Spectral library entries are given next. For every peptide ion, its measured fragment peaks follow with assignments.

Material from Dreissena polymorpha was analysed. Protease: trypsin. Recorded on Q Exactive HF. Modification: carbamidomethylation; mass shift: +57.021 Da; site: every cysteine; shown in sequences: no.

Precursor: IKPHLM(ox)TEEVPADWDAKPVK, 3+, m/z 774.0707
169.10 22 internal PA
169.13 5 internal VP-CO
175.12 16
186.12 5
197.13 4 internal VP
200.14 5 internal AK
209.10 6
212.89 26
235.12 23 internal PH
242.19 8 b(2)
274.19 6
284.12 28 internal PAD
302.11 6 internal DW
315.17 5 internal DAK
319.71 7
338.18 4
343.23 42 y(3)
377.22 6
404.23 8
417.14 7 internal DWD
470.20 7
471.33 12 y(4)
483.76 8 b(8)^2
488.19 6
495.24 5 internal PHLM(ox)
503.28 4
542.37 21 y(5)
548.28 23 b(9)^2
563.80 74 y(10)^2
567.22 5
585.23 19 internal PADWD
600.52 5
600.72 16
656.27 18 internal PADWDA
657.39 18 y(6)
725.33 8 internal PHLM(ox)TE
749.39 5
784.36 31
790.37 6
843.47 27 y(7)
854.37 40
874.42 13
889.45 15
953.43 28
958.50 32 y(8)
960.52 5
980.49 8 b(17)-H2O^2
1010.47 7
1029.53 34 y(9)
1040.01 7 y(18)^2
1095.55 45 b(9)
1108.58 6 y(10)-H2O
1117.58 6
1126.59 100 y(10)
1130.62 23 b(10)-CH4SO
1194.62 37 b(10)
1195.61 20
Probability: 99%

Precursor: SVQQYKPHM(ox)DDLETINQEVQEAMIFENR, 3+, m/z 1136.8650
239.11 7
240.10 7
243.11 18 internal NQ
257.12 40 internal QQ
272.14 11 y(2)-NH3
289.16 46 y(2)
315.17 27 b(3)
332.19 12
372.15 14 internal NQE
418.20 27 y(3)
443.23 23 b(4)
565.27 78 y(4)
578.29 6
606.29 24 b(5)
612.20 6 internal PHM(ox)DD
639.26 15
673.30 16 b(11)^2
673.79 10
678.35 35 y(5)
773.30 11
794.36 16 b(13)^2
803.87 6
804.38 15 y(13)^2
809.40 54 y(6)
831.42 13
835.87 26 b(14)-H2O^2
836.38 23
844.88 14 b(14)^2
854.34 14
863.41 13 y(7)-NH3
880.43 75 y(7)
991.47 12 y(8)-H2O
1009.48 66 y(8)
1022.98 6
1078.49 6 b(18)-NH3^2
1087.00 6 b(18)^2
1087.51 13 b(18)^2 M+1
1102.51 11
1115.55 15
1119.53 17 y(9)-H2O
1120.50 28 y(9)-NH3
1182.52 6
1236.60 100 y(10)
1246.58 12
1310.60 6
1347.62 14 y(11)-H2O
1365.65 73 y(11)
1375.63 7
1458.67 6 b(12)
1476.67 14 y(12)-NH3
1477.70 13
1493.70 39 y(12)
1495.73 11
1523.71 12 b(13)-CH4SO
1573.70 6
1587.70 12 b(13)
1588.72 13
1590.71 21 y(13)-NH3
1607.74 79 y(13)
1618.71 6
1720.84 11 y(14)
1721.82 13
1821.86 12 y(15)
1952.83 13
Probability: 99%